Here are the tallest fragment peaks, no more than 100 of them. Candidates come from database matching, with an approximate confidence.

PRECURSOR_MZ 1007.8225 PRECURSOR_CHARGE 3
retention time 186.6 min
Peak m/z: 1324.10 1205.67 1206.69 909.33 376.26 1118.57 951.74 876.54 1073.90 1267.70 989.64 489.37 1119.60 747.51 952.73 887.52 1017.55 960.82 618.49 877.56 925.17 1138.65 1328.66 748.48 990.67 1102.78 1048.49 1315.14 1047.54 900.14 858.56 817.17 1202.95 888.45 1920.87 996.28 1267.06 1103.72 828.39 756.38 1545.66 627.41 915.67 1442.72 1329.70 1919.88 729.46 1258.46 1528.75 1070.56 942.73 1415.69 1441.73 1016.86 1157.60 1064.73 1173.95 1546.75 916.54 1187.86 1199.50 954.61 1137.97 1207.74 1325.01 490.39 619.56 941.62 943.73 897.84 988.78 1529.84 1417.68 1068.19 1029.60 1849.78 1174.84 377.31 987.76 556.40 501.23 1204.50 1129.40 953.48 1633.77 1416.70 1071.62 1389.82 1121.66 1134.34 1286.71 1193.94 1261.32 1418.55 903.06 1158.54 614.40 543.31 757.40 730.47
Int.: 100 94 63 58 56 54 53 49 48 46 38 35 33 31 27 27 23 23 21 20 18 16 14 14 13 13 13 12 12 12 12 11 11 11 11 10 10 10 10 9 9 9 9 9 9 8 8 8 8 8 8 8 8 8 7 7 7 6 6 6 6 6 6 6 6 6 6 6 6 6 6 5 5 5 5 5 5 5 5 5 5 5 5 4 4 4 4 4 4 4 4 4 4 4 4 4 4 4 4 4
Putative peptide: [TMT6plex]-YYAEMC[Carbamidomethyl]ASPDQSDTALLEEELK[TMT6plex] (99%)
Modified residues: a TMT 6/10/11-plex tag on the N-terminus, carbamidomethylation on C6 and a TMT 6/10/11-plex tag on K22
Molecular formula: C125[13C]8H207N27[15N]2O46S2
Monoisotopic mass: 3020.4401 Da
Mass error: +1.9 ppm
Explained intensity: 66%
From protein: Glucose 1,6-bisphosphate synthase (PGM2L1, Q6PCE3)
Residues: 578-599
Organism: Homo sapiens
Measured neutral mass: 3020.446 Da
Order not shown by the fragments: P9-D10, D13-T14
Identified fragments: y1 at 376.26, y2 at 489.37, y3 at 618.49, y4 at 747.51, y5 at 876.54, y6 at 989.64, y7 at 1102.78, y10 at 1389.82, y14++ at 909.33, y17++ at 1068.19, y21++ at 1315.14, b2 at 556.40, b3 at 627.41, b4 at 756.38, b5 at 887.52, b6 at 1047.54, b7 at 1118.57, b8 at 1205.67, b10 at 1417.68, b11 at 1545.66, b12++ at 817.17, b14++ at 925.17, b15 at 1919.88, b15++ at 960.82, b17++ at 1073.90, b18++ at 1137.97, b19++ at 1202.95, b20++ at 1267.06, y4-H2O at 729.46, y5-H2O at 858.56, y14-H2O++ at 900.14, b6-H2O at 1029.60, b15-H2O++ at 951.74, b17-H2O++ at 1064.73, y1 isotope at 377.31, y2 isotope at 490.39, y3 isotope at 619.56, y4 isotope at 748.48, b4 isotope at 757.40, y5 isotope at 877.56, b5 isotope at 888.45, y6 isotope at 990.67, y7 isotope at 1103.72, b7 isotope at 1119.60, b8 isotope at 1206.69, b10 isotope at 1418.55, b11 isotope at 1546.75, b15 isotope at 1920.87

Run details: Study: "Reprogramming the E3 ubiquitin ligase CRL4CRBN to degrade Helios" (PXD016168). The sample under study is from Homo sapiens. Conditions of this sample: run type: fraction series; strain: Jurkat; material: cells; health: T-cell acute lymphoblastic leukemia cell line; time: 4 hours; tmt channels: vehicle (DMSO) x3, ALV1 1 µM, ALV2 1 µM; fraction: 20. The digestion used trypsin. Note that the data were acquired on Orbitrap Fusion Lumos with CID fragmentation. Fragment m/z values are accurate only to about 0.5.